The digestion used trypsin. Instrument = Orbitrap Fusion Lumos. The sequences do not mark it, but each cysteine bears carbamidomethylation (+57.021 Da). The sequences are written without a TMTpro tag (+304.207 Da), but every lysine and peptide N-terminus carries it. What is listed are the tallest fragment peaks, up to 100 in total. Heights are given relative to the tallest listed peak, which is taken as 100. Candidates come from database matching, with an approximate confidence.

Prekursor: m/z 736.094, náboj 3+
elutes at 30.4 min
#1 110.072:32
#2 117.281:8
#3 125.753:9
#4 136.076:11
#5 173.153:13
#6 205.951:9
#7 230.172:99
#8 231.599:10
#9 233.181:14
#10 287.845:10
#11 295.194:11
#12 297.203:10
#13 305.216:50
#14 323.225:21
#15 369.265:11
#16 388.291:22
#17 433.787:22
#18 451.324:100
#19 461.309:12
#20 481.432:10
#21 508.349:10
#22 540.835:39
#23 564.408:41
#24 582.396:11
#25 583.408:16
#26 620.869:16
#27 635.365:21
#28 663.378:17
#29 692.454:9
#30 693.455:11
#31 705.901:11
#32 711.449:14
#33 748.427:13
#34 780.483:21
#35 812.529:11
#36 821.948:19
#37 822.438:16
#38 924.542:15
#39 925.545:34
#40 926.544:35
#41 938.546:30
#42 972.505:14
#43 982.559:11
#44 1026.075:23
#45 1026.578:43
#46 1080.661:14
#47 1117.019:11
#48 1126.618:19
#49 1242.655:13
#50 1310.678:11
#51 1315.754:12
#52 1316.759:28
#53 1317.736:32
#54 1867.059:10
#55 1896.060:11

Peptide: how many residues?
12 residues.

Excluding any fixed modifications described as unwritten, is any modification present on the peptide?
No, none to report.

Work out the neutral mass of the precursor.
Using (m/z − 1.00728) × 3, the mass is 2205.260 Da.

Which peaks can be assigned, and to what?
451.324 is y1 +K, 564.408 is y2 +I, 693.455 is y3 +E, 780.483 is y4 +S, 1126.618 is y8, 369.265 is b1²⁺ +K, 433.787 is b2²⁺ +E, 1080.661 is b4 +VD, 540.835 is b4²⁺, 663.378 is b7²⁺ +GMG, 305.216 is tag ion

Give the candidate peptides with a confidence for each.
KEVDGMGTSEIK
Conf.: confident, 99%